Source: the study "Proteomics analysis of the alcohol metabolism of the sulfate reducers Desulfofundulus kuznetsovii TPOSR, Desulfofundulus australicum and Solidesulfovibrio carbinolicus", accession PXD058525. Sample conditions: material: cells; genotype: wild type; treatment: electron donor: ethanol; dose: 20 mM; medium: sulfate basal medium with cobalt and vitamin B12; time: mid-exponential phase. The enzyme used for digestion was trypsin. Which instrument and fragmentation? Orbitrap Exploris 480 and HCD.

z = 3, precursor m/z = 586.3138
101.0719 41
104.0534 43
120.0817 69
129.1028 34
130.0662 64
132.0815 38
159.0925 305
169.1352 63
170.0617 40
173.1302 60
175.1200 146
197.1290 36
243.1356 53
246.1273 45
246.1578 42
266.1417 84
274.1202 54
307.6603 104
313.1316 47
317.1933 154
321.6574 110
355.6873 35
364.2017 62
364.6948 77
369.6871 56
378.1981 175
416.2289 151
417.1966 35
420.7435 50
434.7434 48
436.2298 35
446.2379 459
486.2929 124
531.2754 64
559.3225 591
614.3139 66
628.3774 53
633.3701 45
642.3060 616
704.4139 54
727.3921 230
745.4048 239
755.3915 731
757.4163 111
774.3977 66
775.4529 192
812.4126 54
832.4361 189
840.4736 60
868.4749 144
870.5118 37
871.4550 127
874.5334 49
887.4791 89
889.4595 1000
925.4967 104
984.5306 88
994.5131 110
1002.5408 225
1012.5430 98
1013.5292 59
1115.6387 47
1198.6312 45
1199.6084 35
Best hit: MREPQLLGSWLEAAR, 99%
Elemental formula: C77H125N23O22S; Intensity explained: 75%; Cleavages seen: 11 of 14; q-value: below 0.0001; Order taken from the database: M1-E3, P4-Q5
Identified fragments: y1 +R at 175.12, y2 +A at 246.16, y3 +A at 317.19, y4 +E at 446.24, y5 +L at 559.32, y6 +W at 745.40, y7 +S at 832.44, y8 +G at 889.46, y9 +L at 1002.54, y10 +L at 1115.64, b3 +MRE at 417.20, b5 +PQ at 642.31, b5 2+ at 321.66, b6 +L at 755.39, b6 2+ at 378.20, b7 +L at 868.47, b7 2+ at 434.74, b8 +G at 925.50, y6-H2O at 727.39, y6-H2O 2+ at 364.20, y6-NH3 2+ at 364.69, y8-H2O at 871.46, y8-H2O 2+ at 436.23, y9-H2O at 984.53, b6-NH3 2+ at 369.69, b9-H2O at 994.51, a5 at 614.31, int LE at 243.14, int SW-CO at 246.13, int SW at 274.12, Q immonium at 101.07, M immonium at 104.05, W immonium at 159.09
Further peaks fit a co-eluting peptide: GDRVQAFIIEVLPSGR, 3+, precursor 586.33. Ions: y4 at 416.23, y6 at 628.38, b7 at 774.40, y8 at 870.51, b8 at 887.48